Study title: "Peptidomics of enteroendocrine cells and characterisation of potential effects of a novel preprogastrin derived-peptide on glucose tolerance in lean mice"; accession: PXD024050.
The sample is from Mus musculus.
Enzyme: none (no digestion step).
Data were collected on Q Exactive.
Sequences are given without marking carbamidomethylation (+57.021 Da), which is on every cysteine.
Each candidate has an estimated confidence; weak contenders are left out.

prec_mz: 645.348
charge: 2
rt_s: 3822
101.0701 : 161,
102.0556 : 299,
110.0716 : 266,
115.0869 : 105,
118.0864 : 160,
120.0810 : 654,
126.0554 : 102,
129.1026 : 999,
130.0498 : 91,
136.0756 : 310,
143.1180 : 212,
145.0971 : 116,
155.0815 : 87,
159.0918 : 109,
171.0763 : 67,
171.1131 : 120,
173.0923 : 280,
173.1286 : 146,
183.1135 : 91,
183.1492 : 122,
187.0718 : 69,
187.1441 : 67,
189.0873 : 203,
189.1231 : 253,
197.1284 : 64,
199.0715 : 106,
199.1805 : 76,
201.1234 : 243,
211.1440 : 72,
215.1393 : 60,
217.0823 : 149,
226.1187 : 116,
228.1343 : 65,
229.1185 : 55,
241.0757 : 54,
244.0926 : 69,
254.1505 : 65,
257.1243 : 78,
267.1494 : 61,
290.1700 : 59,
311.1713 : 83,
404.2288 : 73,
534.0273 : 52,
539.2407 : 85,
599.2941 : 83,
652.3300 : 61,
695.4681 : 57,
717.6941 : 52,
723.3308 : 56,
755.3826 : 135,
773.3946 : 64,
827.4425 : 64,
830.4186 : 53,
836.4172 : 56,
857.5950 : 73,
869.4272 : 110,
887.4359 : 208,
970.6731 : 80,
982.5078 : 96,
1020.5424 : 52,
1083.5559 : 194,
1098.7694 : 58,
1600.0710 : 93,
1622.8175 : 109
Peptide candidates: {"GLGGFGGAGVGGITAV": "99%"}
Modified residues: none; Chemical formula: C57H92N16O18; From protein: Keratin, type II cytoskeletal 8 (Krt8, P11679); Organism: Mus musculus; Observed mass: 1288.681 Da; Order not fixed by the main ion series: G1-L2, G4-V10
Matched peaks: 120.0810 is imm F; 189.1231 is y2; 143.1180 is a2; 887.4359 is b12; 1083.5559 is b14-H2O; 118.0864 is y1; 755.3826 is b10-H2O; 171.1131 is b2; 869.4272 is b12-H2O; 982.5078 is b13-H2O; 599.2941 is b8-H2O; 228.1343 is b3; 773.3946 is b10; 290.1700 is y3; 830.4186 is b11